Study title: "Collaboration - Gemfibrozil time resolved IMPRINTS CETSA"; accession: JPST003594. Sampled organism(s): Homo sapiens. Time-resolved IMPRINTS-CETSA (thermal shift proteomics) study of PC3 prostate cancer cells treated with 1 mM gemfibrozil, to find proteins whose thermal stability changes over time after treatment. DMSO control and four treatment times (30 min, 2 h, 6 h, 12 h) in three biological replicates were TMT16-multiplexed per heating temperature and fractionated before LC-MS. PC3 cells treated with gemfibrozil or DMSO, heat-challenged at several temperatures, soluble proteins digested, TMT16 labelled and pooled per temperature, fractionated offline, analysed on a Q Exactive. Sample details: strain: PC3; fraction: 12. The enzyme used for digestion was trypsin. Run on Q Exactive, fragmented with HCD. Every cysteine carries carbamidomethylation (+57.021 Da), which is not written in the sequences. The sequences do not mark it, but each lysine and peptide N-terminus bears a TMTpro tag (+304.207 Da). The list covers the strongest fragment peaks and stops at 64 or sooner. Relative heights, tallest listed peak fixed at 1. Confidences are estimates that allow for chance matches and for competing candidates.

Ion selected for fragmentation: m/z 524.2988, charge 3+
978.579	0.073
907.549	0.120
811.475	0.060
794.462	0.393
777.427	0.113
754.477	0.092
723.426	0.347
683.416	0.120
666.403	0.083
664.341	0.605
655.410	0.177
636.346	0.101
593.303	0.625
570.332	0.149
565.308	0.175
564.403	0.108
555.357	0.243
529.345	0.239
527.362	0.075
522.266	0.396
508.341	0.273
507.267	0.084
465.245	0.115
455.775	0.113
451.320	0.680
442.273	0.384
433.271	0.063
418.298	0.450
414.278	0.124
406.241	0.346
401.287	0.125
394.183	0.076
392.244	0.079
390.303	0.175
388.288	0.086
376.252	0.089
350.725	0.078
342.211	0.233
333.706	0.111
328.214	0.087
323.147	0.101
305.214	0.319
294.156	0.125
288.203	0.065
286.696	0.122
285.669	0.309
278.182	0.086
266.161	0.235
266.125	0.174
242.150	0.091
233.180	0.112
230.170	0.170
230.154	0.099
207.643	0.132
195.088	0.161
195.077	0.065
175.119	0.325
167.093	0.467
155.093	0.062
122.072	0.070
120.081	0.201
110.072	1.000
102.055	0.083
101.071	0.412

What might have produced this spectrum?
1. CGAALAGHQLIR, 0.99

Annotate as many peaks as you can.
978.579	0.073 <y9>
907.549	0.120 <y8>
811.475	0.060 <n/a>
794.462	0.393 <y7>
777.427	0.113 <b5>
754.477	0.092 <n/a>
723.426	0.347 <y6>
683.416	0.120 <n/a>
666.403	0.083 <y5>
664.341	0.605 <b4>
655.410	0.177 <n/a>
636.346	0.101 <a4>
593.303	0.625 <b3>
570.332	0.149 <n/a>
565.308	0.175 <a3>
564.403	0.108 <n/a>
555.357	0.243 <n/a>
529.345	0.239 <y4>
527.362	0.075 <n/a>
522.266	0.396 <b2>
508.341	0.273 <n/a>
507.267	0.084 <n/a>
465.245	0.115 <b1>
455.775	0.113 <n/a>
451.320	0.680 <n/a>
442.273	0.384 <n/a>
433.271	0.063 <n/a>
418.298	0.450 <n/a>
414.278	0.124 <n/a>
406.241	0.346 <n/a>
401.287	0.125 <y3>
394.183	0.076 <AGHQ internal>
392.244	0.079 <n/a>
390.303	0.175 <n/a>
388.288	0.086 <n/a>
376.252	0.089 <n/a>
350.725	0.078 <n/a>
342.211	0.233 <n/a>
333.706	0.111 <y5 2+>
328.214	0.087 <n/a>
323.147	0.101 <GHQ internal>
305.214	0.319 <cleaved tag>
294.156	0.125 <n/a>
288.203	0.065 <y2>
286.696	0.122 <n/a>
285.669	0.309 <n/a>
278.182	0.086 <n/a>
266.161	0.235 <n/a>
266.125	0.174 <AGH internal>
242.150	0.091 <LAG internal>
233.180	0.112 <n/a>
230.170	0.170 <n/a>
230.154	0.099 <n/a>
207.643	0.132 <n/a>
195.088	0.161 <n/a>
195.077	0.065 <n/a>
175.119	0.325 <y1>
167.093	0.467 <n/a>
155.093	0.062 <n/a>
122.072	0.070 <n/a>
120.081	0.201 <n/a>
110.072	1.000 <imm. H>
102.055	0.083 <n/a>
101.071	0.412 <imm. Q>

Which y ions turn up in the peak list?
y1, y2, y3, y4, y5, y6, y7, y8 and y9.

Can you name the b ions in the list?
b1, b2, b3, b4 and b5.